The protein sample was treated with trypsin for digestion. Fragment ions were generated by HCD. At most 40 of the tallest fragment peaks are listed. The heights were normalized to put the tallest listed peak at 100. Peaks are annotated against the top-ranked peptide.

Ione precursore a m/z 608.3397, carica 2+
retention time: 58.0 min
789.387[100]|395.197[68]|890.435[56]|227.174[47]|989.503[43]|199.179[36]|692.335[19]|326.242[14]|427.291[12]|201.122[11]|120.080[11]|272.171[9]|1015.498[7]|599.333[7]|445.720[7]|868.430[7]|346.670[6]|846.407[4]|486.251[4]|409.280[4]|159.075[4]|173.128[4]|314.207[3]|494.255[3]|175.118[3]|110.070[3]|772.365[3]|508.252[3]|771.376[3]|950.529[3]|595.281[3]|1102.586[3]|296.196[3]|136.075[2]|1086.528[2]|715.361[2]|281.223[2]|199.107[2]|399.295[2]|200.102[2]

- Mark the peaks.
  175.118 (y1 +R), 595.281 (y5), 692.335 (y6 +P), 346.670 (y6^2), 789.387 (y7 +P), 395.197 (y7^2), 890.435 (y8 +T), 445.720 (y8^2), 989.503 (y9 +V), 1102.586 (y10 +L), 227.174 (b2 +LL), 326.242 (b3 +V), 427.291 (b4 +T), 771.376 (y7-H2O), 772.365 (y7-NH3), 486.251 (y9-H2O^2), 409.280 (b4-H2O), 199.179 (a2), 399.295 (a4), 599.333 (precursor-H2O^2), 173.128 (internal VT-CO), 199.107 (internal TP), 201.122 (internal VT), 296.196 (internal LVT-H2O), 314.207 (internal LVT), 120.080 (Imm-F)

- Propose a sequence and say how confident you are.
  LLVTPPGESFR [99%]

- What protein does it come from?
  Armadillo-type fold (AAT19DRAFT_16480, A0A2T0A3L8, Rhodotorula toruloides), residues 1265 to 1275 (shared; other genes: 1).